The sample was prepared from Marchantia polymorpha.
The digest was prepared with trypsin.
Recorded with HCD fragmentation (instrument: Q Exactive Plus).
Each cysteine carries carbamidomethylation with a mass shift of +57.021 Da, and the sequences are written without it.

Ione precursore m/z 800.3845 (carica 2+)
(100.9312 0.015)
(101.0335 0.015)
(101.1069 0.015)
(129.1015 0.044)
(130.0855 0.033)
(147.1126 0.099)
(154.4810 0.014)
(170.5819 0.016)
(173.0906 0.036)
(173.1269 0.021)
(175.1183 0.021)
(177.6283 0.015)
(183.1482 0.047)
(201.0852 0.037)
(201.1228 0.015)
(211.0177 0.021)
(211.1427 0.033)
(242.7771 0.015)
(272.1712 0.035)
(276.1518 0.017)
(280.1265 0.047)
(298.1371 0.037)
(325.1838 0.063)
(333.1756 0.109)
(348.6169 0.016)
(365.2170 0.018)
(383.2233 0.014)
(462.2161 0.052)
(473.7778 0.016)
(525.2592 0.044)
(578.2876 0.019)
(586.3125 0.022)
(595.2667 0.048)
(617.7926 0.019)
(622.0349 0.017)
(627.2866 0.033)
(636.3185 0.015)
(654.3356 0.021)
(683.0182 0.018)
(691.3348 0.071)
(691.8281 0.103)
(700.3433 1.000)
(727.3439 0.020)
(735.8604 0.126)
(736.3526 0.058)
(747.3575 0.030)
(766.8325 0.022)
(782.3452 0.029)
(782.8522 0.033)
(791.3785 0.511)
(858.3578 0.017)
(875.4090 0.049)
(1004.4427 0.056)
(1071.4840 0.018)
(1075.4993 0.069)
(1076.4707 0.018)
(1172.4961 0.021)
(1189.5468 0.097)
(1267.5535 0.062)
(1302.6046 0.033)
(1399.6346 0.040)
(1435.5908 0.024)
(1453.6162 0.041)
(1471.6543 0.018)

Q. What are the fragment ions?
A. 700.3433 (y12(2+)); 791.3785 (p-18(2+)); 735.8604 (y13(2+)); 333.1756 (y3); 691.8281 (y12-17(2+)); 147.1126 (y1); 1189.5468 (y10); 691.3348 (y12-18(2+)); 1075.4993 (y9); 325.1838 (int. PLN); 1004.4427 (y8); 462.2161 (y4); 875.4090 (y7); 595.2667 (y10(2+)); 183.1482 (int. PL-28); 280.1265 (b3-18); 525.2592 (b5); 129.1015 (y1-18); 1453.6162 (b13); 298.1371 (b3); 201.0852 (b2); 173.0906 (a2); 130.0855 (y1-17); 1302.6046 (y11); 211.1427 (int. PL); 747.3575 (y6); 1172.4961 (y10-17); 727.3439 (b13(2+)); 578.2876 (b6-18); 276.1518 (y2); 101.1069 (K immonium)

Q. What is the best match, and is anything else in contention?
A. EAPLNAEQREEGEK
How sure: 99%